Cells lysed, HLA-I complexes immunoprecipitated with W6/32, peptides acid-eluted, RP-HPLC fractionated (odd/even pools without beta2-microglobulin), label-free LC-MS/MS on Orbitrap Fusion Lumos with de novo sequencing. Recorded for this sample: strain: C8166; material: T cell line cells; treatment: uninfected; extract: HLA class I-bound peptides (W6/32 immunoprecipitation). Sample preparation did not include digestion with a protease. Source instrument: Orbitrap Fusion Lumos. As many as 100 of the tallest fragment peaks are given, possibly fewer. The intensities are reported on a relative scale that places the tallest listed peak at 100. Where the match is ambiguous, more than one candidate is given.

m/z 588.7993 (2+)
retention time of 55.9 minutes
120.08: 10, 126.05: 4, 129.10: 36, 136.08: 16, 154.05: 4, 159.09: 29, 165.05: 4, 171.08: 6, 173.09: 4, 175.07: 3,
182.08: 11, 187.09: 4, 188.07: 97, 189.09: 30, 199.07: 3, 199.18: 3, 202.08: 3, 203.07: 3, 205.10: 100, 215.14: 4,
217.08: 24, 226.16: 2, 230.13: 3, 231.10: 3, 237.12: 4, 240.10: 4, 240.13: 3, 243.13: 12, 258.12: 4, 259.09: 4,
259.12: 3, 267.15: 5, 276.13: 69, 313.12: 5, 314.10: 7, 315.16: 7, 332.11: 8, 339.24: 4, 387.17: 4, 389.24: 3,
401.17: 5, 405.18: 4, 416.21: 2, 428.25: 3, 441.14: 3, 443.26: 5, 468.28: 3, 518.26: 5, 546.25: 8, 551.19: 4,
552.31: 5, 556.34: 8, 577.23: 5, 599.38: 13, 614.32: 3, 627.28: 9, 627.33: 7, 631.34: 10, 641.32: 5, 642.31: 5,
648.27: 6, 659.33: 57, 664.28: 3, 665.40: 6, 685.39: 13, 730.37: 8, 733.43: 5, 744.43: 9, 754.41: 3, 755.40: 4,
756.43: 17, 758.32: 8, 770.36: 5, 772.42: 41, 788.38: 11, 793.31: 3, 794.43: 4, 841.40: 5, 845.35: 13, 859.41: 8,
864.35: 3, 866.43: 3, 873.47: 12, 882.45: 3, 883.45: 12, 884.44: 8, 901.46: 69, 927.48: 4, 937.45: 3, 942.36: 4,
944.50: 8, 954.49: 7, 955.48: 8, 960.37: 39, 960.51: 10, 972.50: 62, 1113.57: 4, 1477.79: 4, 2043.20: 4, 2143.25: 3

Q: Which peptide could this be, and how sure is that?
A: {"SEKSNILEAW": "99%"}

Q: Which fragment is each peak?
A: 159.09 -> imm W; 187.09 -> y1-H2O; 189.09 -> a2; 199.07 -> b2-H2O; 202.08 -> int SN; 205.10 -> y1; 215.14 -> int LE-CO; 217.08 -> b2; 243.13 -> int LE; 258.12 -> y2-H2O; 276.13 -> y2; 315.16 -> int SNI; 387.17 -> y3-H2O; 405.18 -> y3; 428.25 -> int SNIL; 443.26 -> int KSNI; 518.26 -> y4; 546.25 -> b5; 631.34 -> y5; 641.32 -> b6-H2O; 642.31 -> b6-NH3; 659.33 -> b6; 754.41 -> b7-H2O; 755.40 -> b7-NH3; 772.42 -> b7; 873.47 -> a8; 883.45 -> b8-H2O; 884.44 -> b8-NH3; 901.46 -> b8; 944.50 -> a9; 954.49 -> b9-H2O; 955.48 -> b9-NH3; 960.51 -> y8; 972.50 -> b9

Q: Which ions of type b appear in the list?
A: b2, b5, b6, b7, b8 and b9.

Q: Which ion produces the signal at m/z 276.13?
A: Peak m/z 276.13 -> y2: the last 2 residues (AW), charge 1+.

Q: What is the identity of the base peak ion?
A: The m/z 205.10 peak is y1, meaning the last residue (W), charge 1+.